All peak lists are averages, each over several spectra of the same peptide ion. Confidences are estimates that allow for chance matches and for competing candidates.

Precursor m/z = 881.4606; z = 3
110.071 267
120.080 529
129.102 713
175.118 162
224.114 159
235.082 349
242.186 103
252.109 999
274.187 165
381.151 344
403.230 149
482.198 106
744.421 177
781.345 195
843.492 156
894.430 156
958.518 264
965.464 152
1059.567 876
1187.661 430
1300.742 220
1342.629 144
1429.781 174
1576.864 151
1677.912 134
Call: NHETGELLATFELKTDVLIDEVR
How sure: confident
PTMs: none | Chemical formula: C116H188N30O40 | Calculated monoisotopic mass: 2641.3599 Da | Bond coverage: 17 of 22 | Species: Escherichia coli | Stretches of unproven order: N1-H2, G5-L7, L18-D20
Assigned peaks: 110.071 imm H, 120.080 imm F, 175.118 y1, 224.114 a2, 235.082 b2-NH3, 242.186 internal LK, 252.109 b2, 274.187 y2, 381.151 b3, 403.230 y3, 482.198 b4, 744.421 y6, 781.345 b7, 843.492 y7, 894.430 b8, 958.518 y8, 965.464 b9, 1059.567 y9, 1187.661 y10, 1300.742 y11, 1342.629 b12, 1429.781 y12, 1576.864 y13, 1677.912 y14

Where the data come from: The sample was obtained from Escherichia coli. The peptide ions were fragmented by HCD.